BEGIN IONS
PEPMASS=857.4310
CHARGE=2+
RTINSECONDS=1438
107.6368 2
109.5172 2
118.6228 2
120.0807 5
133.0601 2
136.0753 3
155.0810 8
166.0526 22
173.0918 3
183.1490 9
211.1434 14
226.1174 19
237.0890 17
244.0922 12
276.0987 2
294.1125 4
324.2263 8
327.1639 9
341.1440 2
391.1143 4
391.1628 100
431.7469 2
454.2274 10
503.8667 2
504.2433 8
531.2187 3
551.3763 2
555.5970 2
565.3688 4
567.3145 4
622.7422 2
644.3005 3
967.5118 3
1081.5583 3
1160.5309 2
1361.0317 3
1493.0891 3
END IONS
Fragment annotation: {"155.0810": "internal PG", "166.0526": "y1", "173.0918": "y2-64", "183.1490": "internal PI-28", "211.1434": "internal PI", "226.1174": "internal QP", "237.0890": "y2", "244.0922": "b2", "276.0987": "y3-18", "294.1125": "y3", "324.2263": "internal PII", "327.1639": "y4-64", "341.1440": "b3", "391.1628": "y4", "454.2274": "b4", "504.2433": "y5", "531.2187": "internal QC[Carbamidomethyl]LE", "565.3688": "internal PIILQ", "567.3145": "b5", "1081.5583": "b9"}
Candidate: DQPIILQC[Carbamidomethyl]LELPGAM[Oxidation]
Certainty: 99%
Modified residues: carbamidomethylation on C8 and oxidation on M15 | Chemical formula: C74H124N18O24S2 | Calculated mass: 1712.8477 Da | Precursor mass error: -0.2 ppm | Explained intensity: 86% | Bonds covered: 10 of 14 | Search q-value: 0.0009 | Protein: Probable malate dehydrogenase 2, mitochondrial (mdhB, Q54D04) | Protein's organism: Dictyostelium discoideum | Order not shown by the fragments: D1-Q2, L6-L9

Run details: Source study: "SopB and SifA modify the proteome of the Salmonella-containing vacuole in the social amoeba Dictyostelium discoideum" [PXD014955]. The study's record names Dictyostelium discoideum and Salmonella enterica subsp. enterica serovar Typhimurium str. 14028S. Protein digestion was performed with trypsin. Mass spectrometer: Q Exactive. Fragmentation method: HCD.